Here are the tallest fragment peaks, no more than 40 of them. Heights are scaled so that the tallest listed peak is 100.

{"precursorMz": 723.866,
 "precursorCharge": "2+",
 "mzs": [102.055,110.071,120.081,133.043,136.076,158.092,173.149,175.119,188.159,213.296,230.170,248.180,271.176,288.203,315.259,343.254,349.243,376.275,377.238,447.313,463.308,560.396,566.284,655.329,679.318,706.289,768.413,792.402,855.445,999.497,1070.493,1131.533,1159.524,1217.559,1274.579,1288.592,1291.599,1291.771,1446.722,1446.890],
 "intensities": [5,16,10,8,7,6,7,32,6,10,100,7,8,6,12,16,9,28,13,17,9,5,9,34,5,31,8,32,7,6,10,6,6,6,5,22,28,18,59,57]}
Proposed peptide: (+229.16)-FYDISSGC(+57.02)IR (secure)
Monoisotopic mass: 1445.7176 Da | Bond coverage: 7 of 9 | Protein's organism: Homo sapiens
Matched peaks:
175.12 y1
288.20 y2
679.32 y6
792.40 y7
1070.49 y9
377.24 b1
655.33 b3
768.41 b4
855.45 b5
999.50 b7
1159.52 b8
158.09 y1-NH3
271.18 y2-NH3
349.24 a1
1131.53 a8
1446.72 parent
120.08 imm(F)
133.04 imm(C(cam))
136.08 imm(Y)
230.17 tag ion

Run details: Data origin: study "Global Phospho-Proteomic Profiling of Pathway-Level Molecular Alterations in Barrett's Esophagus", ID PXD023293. Organism: Homo sapiens. Sample conditions: material: esophageal biopsy; multiplexed: Barrett's esophagus, paired adjacent normal and non-Barrett's control biopsies. Proteolytic enzyme: trypsin. Run on Q Exactive HF-X. These are deconvoluted peaks, so an ion of higher charge, the precursor included, can appear at its 1+ m/z.